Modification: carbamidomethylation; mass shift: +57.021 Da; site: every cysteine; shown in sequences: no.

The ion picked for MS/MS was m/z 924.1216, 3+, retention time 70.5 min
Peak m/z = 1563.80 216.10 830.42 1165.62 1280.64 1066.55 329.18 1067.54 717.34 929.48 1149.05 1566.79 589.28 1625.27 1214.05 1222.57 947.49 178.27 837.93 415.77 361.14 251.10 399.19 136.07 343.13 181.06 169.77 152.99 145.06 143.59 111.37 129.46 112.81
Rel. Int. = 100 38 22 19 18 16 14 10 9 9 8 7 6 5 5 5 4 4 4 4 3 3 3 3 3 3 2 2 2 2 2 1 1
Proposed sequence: SQIYSTAVDNQPSVDVHVLQGERPM
Reliability: 90%
Not ruled out: none
Modifications: none
Theoretical neutral mass: 2769.3392 Da
Precursor error: +1.4 ppm
Bond coverage: 10 of 24
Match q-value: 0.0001
Neutral mass: 2769.343 Da
Specificity: one end was not made by the enzyme
Residues whose order the peaks leave open: S1-Q2, Y4-Q11, P12-V14, G21-M25
Assignments: 589.28 -> y5; 717.34 -> y6; 830.42 -> y7; 929.48 -> y8; 1066.55 -> y9; 1165.62 -> y10; 1280.64 -> y11; 1563.80 -> y14; 216.10 -> b2; 329.18 -> b3; 837.93 -> y15-NH3^2; 251.10 -> int(YS); 399.19 -> int(PSVD); 136.07 -> imm Y

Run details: Species: Staphylococcus aureus. Protein digestion was performed with trypsin. Instrument | Orbitrap Fusion Lumos.